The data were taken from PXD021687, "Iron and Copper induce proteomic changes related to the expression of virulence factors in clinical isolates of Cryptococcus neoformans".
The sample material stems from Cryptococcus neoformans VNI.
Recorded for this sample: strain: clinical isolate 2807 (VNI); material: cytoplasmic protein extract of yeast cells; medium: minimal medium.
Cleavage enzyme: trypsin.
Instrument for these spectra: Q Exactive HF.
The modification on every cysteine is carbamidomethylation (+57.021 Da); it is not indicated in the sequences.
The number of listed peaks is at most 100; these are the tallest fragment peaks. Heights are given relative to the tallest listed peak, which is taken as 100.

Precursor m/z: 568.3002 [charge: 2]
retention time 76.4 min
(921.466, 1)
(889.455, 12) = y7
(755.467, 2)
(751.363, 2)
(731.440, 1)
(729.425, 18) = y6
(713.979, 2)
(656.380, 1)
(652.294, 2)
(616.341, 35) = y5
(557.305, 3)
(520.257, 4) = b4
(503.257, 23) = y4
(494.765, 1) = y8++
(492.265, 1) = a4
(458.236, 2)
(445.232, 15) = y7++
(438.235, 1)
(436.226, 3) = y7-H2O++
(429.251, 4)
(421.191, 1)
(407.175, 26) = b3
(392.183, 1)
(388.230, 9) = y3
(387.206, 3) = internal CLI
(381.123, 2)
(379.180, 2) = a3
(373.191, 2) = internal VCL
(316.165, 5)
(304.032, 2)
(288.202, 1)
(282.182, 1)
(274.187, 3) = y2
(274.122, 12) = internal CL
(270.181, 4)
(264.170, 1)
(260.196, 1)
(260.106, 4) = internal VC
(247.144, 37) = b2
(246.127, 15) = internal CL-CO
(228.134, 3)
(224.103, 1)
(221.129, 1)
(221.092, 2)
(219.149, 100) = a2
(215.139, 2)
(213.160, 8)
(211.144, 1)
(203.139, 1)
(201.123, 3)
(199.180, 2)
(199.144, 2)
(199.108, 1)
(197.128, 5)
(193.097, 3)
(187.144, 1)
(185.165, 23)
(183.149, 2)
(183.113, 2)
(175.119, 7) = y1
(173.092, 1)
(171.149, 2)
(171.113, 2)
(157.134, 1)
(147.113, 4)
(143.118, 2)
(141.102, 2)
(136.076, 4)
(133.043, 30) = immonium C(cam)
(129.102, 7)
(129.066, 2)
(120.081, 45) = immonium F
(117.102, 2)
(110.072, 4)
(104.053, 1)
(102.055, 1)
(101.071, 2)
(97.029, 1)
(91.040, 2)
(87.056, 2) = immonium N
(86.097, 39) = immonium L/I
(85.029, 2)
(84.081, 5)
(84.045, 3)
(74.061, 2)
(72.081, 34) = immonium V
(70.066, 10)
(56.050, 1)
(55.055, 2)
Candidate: FVCLIDNVR, 99%
Precursor mass error: +0.2 ppm; Intensity explained: 74%; From protein: Aspartate-semialdehyde dehydrogenase (CNAG_00256, J9VIJ6); Protein positions: 338-346; Protein's organism: Cryptococcus neoformans; Precursor neutral mass: 1134.586 Da; Order not fixed by the main ion series: none